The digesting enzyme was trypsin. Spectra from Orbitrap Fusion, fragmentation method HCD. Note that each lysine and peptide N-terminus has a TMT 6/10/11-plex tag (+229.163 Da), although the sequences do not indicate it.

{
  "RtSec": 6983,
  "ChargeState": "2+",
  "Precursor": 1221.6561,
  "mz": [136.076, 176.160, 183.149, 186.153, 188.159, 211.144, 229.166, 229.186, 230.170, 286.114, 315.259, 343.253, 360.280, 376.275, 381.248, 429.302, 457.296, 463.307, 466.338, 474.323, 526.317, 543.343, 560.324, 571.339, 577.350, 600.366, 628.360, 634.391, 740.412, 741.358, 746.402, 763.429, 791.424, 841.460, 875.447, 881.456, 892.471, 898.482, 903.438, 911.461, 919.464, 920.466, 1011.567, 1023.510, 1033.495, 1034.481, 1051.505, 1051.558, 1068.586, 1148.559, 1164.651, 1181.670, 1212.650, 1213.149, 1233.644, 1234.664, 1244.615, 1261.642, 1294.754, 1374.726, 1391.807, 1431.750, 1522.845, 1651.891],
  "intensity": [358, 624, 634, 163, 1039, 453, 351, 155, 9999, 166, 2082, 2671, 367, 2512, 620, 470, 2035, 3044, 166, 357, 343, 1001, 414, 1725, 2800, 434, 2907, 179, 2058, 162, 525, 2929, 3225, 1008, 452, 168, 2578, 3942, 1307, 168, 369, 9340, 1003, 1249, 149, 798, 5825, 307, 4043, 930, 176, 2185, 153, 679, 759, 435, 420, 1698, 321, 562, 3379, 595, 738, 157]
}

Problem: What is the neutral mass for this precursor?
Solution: Take the m/z, subtract 1.00728, multiply what remains by 2, and you get 2441.298 Da.

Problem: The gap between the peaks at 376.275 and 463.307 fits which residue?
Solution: With a residue mass of 87.032, serine (S) matches the gap of 87.032.

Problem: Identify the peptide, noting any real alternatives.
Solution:
* LNNGYEMPILGLGTYNSK: confident, 99%

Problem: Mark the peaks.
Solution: 376.275 y1; 463.307 y2; 577.350 y3; 740.412 y4; 841.460 y5; 898.482 y6; 1011.567 y7; 1068.586 y8; 1181.670 y9; 1294.754 y10; 1391.807 y11; 1522.845 y12; 1651.891 y13; 343.253 b1; 457.296 b2; 571.339 b3; 628.360 b4; 791.424 b5; 920.466 b6; 1051.505 b7; 1148.559 b8; 1261.642 b9; 1374.726 b10; 1431.750 b11; 560.324 y3-NH3; 881.456 y6-NH3; 1051.558 y8-NH3; 1164.651 y9-NH3; 903.438 b6-NH3; 1033.495 b7-H2O; 1034.481 b7-NH3; 1244.615 b9-NH3; 315.259 a1; 429.302 a2; 543.343 a3; 600.366 a4; 763.429 a5; 892.471 a6; 1023.510 a7; 1233.644 a9; 1212.650 p-H2O++; 1213.149 p-NH3++; 183.149 int. PI-CO; 211.144 int. PI; 286.114 int. NNG; 381.248 int. PILG; 136.076 imm. Y; 230.170 cleaved tag

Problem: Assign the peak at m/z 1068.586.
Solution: The peak at m/z 1068.586 is the ion y8, which here means the last 8 residues (GLGTYNSK), charge 1+.

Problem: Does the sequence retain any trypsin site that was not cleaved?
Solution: No, none.